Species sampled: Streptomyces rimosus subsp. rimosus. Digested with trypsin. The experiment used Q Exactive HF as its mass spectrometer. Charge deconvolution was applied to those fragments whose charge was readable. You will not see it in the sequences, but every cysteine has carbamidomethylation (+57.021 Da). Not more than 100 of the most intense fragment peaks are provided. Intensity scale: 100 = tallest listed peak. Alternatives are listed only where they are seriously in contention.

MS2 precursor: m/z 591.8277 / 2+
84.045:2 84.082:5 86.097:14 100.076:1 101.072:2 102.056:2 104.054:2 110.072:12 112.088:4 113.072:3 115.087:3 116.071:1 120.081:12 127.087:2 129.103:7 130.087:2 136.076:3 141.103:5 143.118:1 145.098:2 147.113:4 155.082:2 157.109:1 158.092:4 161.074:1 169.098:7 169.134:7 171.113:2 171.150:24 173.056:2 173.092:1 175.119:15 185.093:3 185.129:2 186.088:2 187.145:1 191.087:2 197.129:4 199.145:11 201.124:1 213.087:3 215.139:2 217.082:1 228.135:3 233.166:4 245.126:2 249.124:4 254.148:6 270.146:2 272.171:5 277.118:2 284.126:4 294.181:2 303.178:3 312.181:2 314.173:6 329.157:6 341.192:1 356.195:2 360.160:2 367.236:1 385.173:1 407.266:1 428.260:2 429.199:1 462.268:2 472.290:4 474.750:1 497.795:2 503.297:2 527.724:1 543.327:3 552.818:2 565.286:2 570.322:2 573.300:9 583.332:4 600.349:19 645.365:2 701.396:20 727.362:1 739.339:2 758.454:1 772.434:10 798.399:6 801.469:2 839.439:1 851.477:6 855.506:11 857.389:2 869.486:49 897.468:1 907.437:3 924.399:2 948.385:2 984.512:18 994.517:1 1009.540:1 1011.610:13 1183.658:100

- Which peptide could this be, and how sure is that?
  VVDPATGATVPR
Match confidence: high

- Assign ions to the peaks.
  112.088 imm. R-NH3
157.109 y(1)-H2O+
158.092 y(1)-NH3+
171.150 a(2)+
175.119 y(1)+
199.145 b(2)+
270.146 int PAT
272.171 y(2)+
284.126 int DPA
314.173 b(3)+
385.173 int DPAT
472.290 y(4)+
543.327 y(5)+
600.349 y(6)+
701.396 y(7)+
772.434 y(8)+
851.477 y(9)-H2O+
869.486 y(9)+
984.512 y(10)+

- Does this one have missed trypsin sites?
  No, none.